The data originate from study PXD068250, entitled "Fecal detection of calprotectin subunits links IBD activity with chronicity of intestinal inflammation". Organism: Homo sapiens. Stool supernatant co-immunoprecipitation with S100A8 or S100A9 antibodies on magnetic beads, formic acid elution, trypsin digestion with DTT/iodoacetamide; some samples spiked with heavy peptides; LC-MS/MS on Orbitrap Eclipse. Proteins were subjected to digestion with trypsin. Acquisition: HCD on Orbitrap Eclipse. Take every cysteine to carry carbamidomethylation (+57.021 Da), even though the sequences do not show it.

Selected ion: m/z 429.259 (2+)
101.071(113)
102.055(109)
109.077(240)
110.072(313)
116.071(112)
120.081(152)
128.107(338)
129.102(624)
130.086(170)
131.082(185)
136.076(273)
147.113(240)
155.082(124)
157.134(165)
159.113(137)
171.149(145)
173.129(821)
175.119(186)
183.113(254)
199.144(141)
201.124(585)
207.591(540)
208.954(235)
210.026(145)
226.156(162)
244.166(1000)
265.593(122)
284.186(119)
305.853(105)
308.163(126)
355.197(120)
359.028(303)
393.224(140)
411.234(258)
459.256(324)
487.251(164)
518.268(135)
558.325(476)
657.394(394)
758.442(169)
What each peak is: nothing assigned
Possible sequences: no peptide assigned